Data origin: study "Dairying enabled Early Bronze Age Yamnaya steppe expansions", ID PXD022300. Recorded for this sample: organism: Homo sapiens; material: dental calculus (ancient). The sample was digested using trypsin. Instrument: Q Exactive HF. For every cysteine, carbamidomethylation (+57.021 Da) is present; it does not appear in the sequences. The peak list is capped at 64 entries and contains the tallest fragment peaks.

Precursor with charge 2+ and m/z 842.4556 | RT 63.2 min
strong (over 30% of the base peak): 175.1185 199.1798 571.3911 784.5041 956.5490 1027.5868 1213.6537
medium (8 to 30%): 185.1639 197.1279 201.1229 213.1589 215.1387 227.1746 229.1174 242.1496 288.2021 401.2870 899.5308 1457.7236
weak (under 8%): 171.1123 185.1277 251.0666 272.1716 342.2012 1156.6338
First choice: LLDQGQ[+0.9840]AGDNVGLLLR selected as M+1
ID confidence: 55%
Other candidates: LLDQ[+0.9840]GQ[+0.9840]AGDNVGLLLR (confidence 35%)
Either deamidation, or the instrument picked a heavier isotope.
Assigned peaks, assuming the first:
171.1123	GL internal
175.1185	y(1)
199.1798	a(2)
201.1229	LD-CO internal
227.1746	b(2)
229.1174	LD internal
288.2021	y(2)
342.2012	b(3)
401.2870	y(3)
571.3911	y(5)
784.5041	y(7)
899.5308	y(8)
956.5490	y(9)
1027.5868	y(10)
1156.6338	y(11)
1213.6537	y(12)